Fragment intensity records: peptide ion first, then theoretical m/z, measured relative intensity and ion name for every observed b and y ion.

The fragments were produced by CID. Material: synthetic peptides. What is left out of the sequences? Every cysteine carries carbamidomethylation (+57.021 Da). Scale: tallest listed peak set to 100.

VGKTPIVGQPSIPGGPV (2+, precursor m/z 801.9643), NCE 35
272.160 (4) y3
285.192 (1) b3
329.182 (1) y4
376.737 (1) b8++
386.240 (4) b4
426.235 (87) y5
483.293 (1) b5
489.293 (1) b10++
539.319 (4) y6
589.351 (1) b12++
596.377 (10) b6
626.351 (1) y7
637.877 (1) b13++
666.388 (2) b14++
694.898 (3) b15++
695.445 (26) b7
723.404 (79) y8
743.425 (7) b16++
752.430 (8) y16++
752.466 (8) b8
851.462 (3) y9
880.525 (66) b9
908.484 (25) y10
977.578 (2) b10
1007.552 (12) y11
1064.610 (3) b11
1120.636 (1) y12
1177.694 (100) b12
1217.689 (9) y13
1274.747 (1) b13
1318.737 (3) y14
1331.768 (2) b14
1388.790 (9) b15

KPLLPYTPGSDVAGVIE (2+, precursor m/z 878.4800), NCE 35
261.145 (7) y2
339.239 (7) b3
360.213 (1) y3
417.234 (3) y4
452.323 (70) b4
484.284 (1) b9++
488.271 (4) y5
549.376 (1) b5
585.314 (2) b11++
587.340 (3) y6
634.848 (2) b12++
670.366 (3) b13++
698.877 (12) b14++
702.367 (2) y7
712.439 (17) b6
748.411 (100) b15++
789.399 (1) y8
804.953 (76) b16++
813.487 (57) b7
846.420 (2) y9
910.540 (1) b8
943.473 (34) y10
967.561 (1) b9
1044.521 (60) y11
1054.593 (3) b10
1169.620 (7) b11
1207.584 (1) y12
1268.688 (24) b12
1304.637 (29) y13
1339.726 (21) b13
1396.747 (7) b14
1417.721 (2) y14
1495.816 (37) b15
1530.805 (1) y15
1608.900 (1) b16
1627.858 (1) y16

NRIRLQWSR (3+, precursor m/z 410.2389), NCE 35
136.079 (1) b2++
175.119 (18) y1
224.619 (2) y3++
262.151 (21) y2
270.672 (40) b4++
271.151 (40) b2
288.648 (6) y4++
327.214 (8) b5++
345.190 (4) y5++
384.235 (26) b3
391.243 (27) b6++
423.241 (23) y6++
448.230 (58) y3
479.783 (100) y7++
484.283 (24) b7++
527.799 (64) b8++
540.336 (5) b4
576.289 (17) y4
653.421 (3) b5
689.373 (14) y5
781.479 (1) b6
967.558 (1) b7

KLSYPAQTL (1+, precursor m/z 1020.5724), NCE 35
329.218 (1) b3
361.208 (3) y3
432.245 (1) y4
492.282 (13) b4
529.298 (100) y5
589.334 (2) b5
660.372 (13) b6
692.361 (34) y6
779.393 (6) y7
788.430 (42) b7
889.478 (47) b8
892.477 (8) y8

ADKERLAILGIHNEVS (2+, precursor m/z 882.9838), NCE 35
315.166 (1) b3
444.209 (1) b4
448.204 (1) y4
449.261 (1) b8++
491.272 (1) y9++
534.314 (1) b10++
583.332 (2) y11++
585.263 (13) y5
590.856 (1) b11++
600.310 (3) b5
659.385 (12) b12++
661.383 (2) y12++
698.347 (3) y6
713.394 (3) b6
716.407 (16) b13++
725.904 (2) y13++
755.368 (9) y7
780.928 (53) b14++
784.431 (11) b7
789.952 (37) y14++
830.462 (100) b15++
847.465 (5) y15++
868.452 (10) y8
897.515 (14) b8
981.536 (5) y9
1010.599 (18) b9
1052.573 (1) y10
1067.621 (5) b10
1165.658 (1) y11
1180.705 (25) b11
1317.764 (5) b12
1321.759 (2) y12
1450.801 (1) y13
1560.849 (1) b14